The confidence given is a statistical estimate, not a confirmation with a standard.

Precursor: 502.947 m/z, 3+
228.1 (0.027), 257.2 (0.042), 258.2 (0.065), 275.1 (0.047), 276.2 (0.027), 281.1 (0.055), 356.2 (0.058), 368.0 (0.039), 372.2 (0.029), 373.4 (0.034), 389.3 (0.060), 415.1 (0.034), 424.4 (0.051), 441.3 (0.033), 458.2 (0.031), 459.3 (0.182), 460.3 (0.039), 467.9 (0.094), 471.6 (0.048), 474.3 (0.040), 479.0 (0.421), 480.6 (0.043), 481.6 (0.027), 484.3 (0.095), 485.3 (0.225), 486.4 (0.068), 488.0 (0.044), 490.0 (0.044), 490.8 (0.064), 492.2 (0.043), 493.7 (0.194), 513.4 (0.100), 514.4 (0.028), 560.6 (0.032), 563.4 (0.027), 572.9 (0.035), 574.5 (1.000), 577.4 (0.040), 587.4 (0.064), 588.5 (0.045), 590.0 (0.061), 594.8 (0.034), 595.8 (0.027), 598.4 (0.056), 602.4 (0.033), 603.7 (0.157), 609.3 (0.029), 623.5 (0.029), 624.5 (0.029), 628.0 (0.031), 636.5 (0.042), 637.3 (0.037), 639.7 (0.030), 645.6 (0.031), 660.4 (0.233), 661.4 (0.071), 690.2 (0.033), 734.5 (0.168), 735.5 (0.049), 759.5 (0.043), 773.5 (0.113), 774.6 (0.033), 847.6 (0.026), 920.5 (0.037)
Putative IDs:
1) (cam)-RAPMFIFKPQSK - 55%
2) RAPM(cam)FIFKPQSK - 15%
Too few site-determining ions to place the modification firmly.
Observed mass: 1505.819 Da
Ions assigned (top candidate):
228.1 (0.027) <n/a>, 257.2 (0.042) <n/a>, 258.2 (0.065) <n/a>, 275.1 (0.047) <n/a>, 276.2 (0.027) <n/a>, 281.1 (0.055) <n/a>, 356.2 (0.058) <n/a>, 368.0 (0.039) <n/a>, 372.2 (0.029) <n/a>, 373.4 (0.034) <n/a>, 389.3 (0.060) <n/a>, 415.1 (0.034) <n/a>, 424.4 (0.051) <y7(2+)>, 441.3 (0.033) <y4-18>, 458.2 (0.031) <n/a>, 459.3 (0.182) <y4>, 460.3 (0.039) <y4 iso1>, 467.9 (0.094) <n/a>, 471.6 (0.048) <n/a>, 474.3 (0.040) <n/a>, 479.0 (0.421) <n/a>, 480.6 (0.043) <n/a>, 481.6 (0.027) <n/a>, 484.3 (0.095) <n/a>, 485.3 (0.225) <a4>, 486.4 (0.068) <n/a>, 488.0 (0.044) <n/a>, 490.0 (0.044) <n/a>, 490.8 (0.064) <n/a>, 492.2 (0.043) <n/a>, 493.7 (0.194) <n/a>, 513.4 (0.100) <b4>, 514.4 (0.028) <b4 iso1>, 560.6 (0.032) <n/a>, 563.4 (0.027) <y9(2+)>, 572.9 (0.035) <n/a>, 574.5 (1.000) <n/a>, 577.4 (0.040) <n/a>, 587.4 (0.064) <y5>, 588.5 (0.045) <n/a>, 590.0 (0.061) <n/a>, 594.8 (0.034) <n/a>, 595.8 (0.027) <n/a>, 598.4 (0.056) <n/a>, 602.4 (0.033) <n/a>, 603.7 (0.157) <n/a>, 609.3 (0.029) <n/a>, 623.5 (0.029) <n/a>, 624.5 (0.029) <n/a>, 628.0 (0.031) <n/a>, 636.5 (0.042) <n/a>, 637.3 (0.037) <n/a>, 639.7 (0.030) <n/a>, 645.6 (0.031) <n/a>, 660.4 (0.233) <b5>, 661.4 (0.071) <b5 iso1>, 690.2 (0.033) <n/a>, 734.5 (0.168) <y6>, 735.5 (0.049) <y6 iso1>, 759.5 (0.043) <n/a>, 773.5 (0.113) <b6>, 774.6 (0.033) <b6 iso1>, 847.6 (0.026) <y7>, 920.5 (0.037) <b7>

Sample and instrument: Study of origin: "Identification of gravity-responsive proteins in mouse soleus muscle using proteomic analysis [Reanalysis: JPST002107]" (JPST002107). The sample derives from Mus musculus. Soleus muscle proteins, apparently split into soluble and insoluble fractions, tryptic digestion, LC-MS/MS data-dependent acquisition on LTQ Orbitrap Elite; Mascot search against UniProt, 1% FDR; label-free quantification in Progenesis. The sample was digested using trypsin. The peptide ions were fragmented by CID; the mass spectrometer was LTQ Orbitrap Elite. Expect fragment mass errors of up to 0.5 m/z.